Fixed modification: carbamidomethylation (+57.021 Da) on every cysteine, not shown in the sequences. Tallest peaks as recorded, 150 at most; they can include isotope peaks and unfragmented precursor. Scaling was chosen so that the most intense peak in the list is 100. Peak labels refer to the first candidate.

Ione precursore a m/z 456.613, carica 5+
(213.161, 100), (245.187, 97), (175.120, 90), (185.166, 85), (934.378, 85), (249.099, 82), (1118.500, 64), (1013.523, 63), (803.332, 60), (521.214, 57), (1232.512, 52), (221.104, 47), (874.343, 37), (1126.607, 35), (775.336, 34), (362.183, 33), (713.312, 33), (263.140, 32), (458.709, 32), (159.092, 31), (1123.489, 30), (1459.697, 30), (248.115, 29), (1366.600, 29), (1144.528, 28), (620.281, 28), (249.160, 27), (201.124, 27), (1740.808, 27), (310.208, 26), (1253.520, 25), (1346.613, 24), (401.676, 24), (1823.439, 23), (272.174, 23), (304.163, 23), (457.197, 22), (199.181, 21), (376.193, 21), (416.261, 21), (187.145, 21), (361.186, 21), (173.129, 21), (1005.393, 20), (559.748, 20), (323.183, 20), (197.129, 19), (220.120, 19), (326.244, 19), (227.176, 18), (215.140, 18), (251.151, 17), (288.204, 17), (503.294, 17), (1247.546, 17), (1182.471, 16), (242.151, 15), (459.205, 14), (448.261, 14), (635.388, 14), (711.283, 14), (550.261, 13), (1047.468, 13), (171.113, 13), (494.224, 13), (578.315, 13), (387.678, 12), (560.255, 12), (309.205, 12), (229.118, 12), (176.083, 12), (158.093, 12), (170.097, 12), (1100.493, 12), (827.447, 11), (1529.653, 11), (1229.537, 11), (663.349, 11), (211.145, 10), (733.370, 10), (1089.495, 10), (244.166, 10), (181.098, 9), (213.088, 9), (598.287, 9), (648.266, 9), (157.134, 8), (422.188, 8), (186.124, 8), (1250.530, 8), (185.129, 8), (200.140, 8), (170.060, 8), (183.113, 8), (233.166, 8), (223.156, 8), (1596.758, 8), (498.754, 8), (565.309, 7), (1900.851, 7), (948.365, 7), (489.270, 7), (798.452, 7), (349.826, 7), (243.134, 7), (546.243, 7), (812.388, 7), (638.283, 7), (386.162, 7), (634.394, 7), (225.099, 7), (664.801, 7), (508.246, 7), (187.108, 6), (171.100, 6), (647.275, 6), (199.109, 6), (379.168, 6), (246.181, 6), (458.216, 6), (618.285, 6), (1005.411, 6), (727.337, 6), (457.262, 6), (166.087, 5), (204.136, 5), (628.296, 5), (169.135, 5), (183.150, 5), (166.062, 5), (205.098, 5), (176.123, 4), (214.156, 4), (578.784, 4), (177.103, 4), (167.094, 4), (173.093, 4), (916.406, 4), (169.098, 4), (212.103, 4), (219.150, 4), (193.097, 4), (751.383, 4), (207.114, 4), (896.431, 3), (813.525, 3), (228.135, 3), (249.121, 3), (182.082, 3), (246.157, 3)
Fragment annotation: -
Possible identities: unassigned

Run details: This one is from Mus musculus. Sample details: strain: NOD; material: pancreatic islets. The protease here was trypsin. Which instrument? timsTOF. Where isotope peaks gave a fragment's charge, it was converted to its singly charged m/z.